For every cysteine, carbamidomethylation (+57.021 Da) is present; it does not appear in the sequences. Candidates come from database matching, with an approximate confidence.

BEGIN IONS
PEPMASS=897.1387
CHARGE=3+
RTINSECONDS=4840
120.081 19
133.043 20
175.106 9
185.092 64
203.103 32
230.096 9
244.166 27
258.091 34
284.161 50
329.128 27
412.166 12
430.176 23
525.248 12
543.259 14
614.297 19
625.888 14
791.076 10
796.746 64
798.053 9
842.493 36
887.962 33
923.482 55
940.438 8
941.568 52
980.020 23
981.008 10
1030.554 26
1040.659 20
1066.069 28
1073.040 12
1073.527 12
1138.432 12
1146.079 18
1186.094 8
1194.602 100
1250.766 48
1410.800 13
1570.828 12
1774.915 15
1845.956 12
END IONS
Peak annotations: 120.081: Imm-F, 133.043: Imm-C(cam), 175.106: a(2)+, 185.092: b(2)-H2O+, 203.103: b(2)+, 230.096: internal PC-CO, 244.166: y(2)+, 258.091: internal PC, 284.161: b(3)-H2O+, 329.128: internal PCA, 430.176: internal PCAT, 543.259: internal PCATI, 614.297: internal PCATIA, 625.888: y(11)++, 796.746: y(21)+++, 842.493: y(7)+, 887.962: y(15)++, 923.482: y(16)++, 941.568: y(8)+, 980.020: y(17)++, 1030.554: y(18)++, 1066.069: y(19)++, 1146.079: y(20)++, 1186.094: y(21)-NH3++, 1194.602: y(21)++, 1250.766: y(11)+, 1410.800: y(12)+, 1570.828: y(13)+, 1774.915: y(15)+, 1845.956: y(16)+
Candidate sequences:
1. TTVPCATIAGFCCPLVVTMRPIPK | fairly high, 90%
Modified residues: only the fixed ones | Calculated mass: 2688.3624 Da | Precursor error: +11.8 ppm | Cleavages seen: 14 of 23 | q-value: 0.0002 | From protein: D-glutamate cyclase, mitochondrial (Dglucy, Q8BH86) | Taxon: Mus musculus | Precursor neutral mass: 2688.394 Da

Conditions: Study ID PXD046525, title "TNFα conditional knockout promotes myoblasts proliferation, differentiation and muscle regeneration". Sampled organism(s): Mus musculus. Sample conditions: material: primary myoblasts; genotype: floxed control (Tnf flox); time: 2 days differentiation; extract: cytoplasmic protein fraction. The digest was prepared with trypsin. The spectra come from Orbitrap Exploris 480, and fragmentation was by HCD.